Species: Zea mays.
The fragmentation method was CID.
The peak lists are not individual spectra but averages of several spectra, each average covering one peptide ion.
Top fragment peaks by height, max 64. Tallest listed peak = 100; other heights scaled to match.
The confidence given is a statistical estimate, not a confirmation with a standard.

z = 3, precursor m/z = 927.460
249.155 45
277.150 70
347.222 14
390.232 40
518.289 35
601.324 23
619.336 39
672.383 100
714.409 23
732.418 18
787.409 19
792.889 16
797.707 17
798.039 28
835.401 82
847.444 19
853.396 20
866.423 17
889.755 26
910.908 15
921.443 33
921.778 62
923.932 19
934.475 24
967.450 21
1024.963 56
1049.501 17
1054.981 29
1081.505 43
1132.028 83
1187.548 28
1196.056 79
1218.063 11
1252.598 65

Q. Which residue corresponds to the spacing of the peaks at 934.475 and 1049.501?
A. The gap equals 115.026 and corresponds to aspartate (D), which has a residue mass of 115.027.

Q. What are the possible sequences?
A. LYIQTIDLDHEDKFDFDPLDVTK - very strong, 99%

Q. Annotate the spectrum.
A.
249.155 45 a2+
277.150 70 b2+
347.222 14 y3+
390.232 40 b3+
518.289 35 b4+
601.324 23 b5-H2O+
619.336 39 b5+
672.383 100 y6+
714.409 23 b6-H2O+
732.418 18 b6+
787.409 19 y7+
792.889 16 b13++
797.707 17 y20+++
798.039 28 y20+++ isotope
835.401 82 y21+++
847.444 19 b7+
853.396 20 y14++
866.423 17 b14++
889.755 26 y22+++
910.908 15 y15++
921.443 33 prec-H2O+++
921.778 62 prec-NH3+++
923.932 19 b15++
934.475 24 y8+
967.450 21 y16++
1024.963 56 y17++
1049.501 17 y9+
1054.981 29 b17++
1081.505 43 y18++
1132.028 83 y19++
1187.548 28 y20-NH3++
1196.056 79 y20++
1218.063 11 ?
1252.598 65 y21++